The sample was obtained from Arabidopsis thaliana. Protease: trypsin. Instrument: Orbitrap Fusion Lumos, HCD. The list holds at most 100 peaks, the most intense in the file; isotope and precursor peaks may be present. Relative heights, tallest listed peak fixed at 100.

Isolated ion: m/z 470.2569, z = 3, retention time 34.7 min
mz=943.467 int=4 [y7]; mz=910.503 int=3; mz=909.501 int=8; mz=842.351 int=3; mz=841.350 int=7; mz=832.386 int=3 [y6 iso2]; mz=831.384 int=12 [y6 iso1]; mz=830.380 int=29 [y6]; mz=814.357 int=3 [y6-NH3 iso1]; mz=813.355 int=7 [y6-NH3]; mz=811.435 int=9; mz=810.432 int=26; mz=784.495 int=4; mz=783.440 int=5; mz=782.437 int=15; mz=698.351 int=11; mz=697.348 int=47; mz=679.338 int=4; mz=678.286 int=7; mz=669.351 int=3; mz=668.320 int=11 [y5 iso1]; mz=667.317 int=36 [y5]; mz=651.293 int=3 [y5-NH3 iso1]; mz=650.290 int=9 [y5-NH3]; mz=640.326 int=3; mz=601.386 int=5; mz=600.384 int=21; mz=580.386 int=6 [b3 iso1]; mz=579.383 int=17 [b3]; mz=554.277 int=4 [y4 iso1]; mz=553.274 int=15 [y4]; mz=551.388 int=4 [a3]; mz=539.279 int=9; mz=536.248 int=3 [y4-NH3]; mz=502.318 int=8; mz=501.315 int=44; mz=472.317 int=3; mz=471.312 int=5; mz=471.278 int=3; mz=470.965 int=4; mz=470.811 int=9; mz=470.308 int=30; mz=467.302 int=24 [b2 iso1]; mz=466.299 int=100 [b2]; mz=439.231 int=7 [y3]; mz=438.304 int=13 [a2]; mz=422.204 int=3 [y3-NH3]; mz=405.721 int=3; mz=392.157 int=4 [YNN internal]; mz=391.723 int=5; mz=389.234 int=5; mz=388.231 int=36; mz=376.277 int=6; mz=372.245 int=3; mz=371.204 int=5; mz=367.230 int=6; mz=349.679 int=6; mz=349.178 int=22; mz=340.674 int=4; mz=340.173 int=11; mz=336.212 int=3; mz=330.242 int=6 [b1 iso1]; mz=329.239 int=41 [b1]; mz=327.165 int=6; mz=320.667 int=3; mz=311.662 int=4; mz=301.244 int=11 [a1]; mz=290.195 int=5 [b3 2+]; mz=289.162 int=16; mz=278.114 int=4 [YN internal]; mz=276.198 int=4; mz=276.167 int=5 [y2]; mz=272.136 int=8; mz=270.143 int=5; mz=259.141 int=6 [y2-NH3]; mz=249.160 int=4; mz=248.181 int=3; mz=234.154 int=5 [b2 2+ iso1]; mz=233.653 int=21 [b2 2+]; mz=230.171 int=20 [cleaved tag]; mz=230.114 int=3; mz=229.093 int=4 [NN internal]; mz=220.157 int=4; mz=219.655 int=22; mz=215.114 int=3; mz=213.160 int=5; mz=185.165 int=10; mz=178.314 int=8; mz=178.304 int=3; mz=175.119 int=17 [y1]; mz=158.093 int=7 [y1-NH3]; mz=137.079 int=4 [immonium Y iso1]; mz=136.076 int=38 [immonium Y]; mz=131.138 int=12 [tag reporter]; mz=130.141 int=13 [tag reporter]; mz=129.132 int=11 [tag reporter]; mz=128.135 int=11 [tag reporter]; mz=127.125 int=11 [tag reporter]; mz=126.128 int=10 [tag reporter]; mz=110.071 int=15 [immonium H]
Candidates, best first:
1. [+229.1629]-VHLYNNYTR: 99%
Mass error: +1.9 ppm | Backbone bonds with an ion: 8 of 8 | Precursor neutral mass: 1407.749 Da
Looks chimeric with: [+229.1629]-HGDTGLVIVGGR (3+, m/z 470.61): y3 289.162 | y4 388.231 | y5 501.315 | b3 539.279 | y6 600.384 | b4 640.326 | b5 697.348 | b6 810.432 | b7 909.501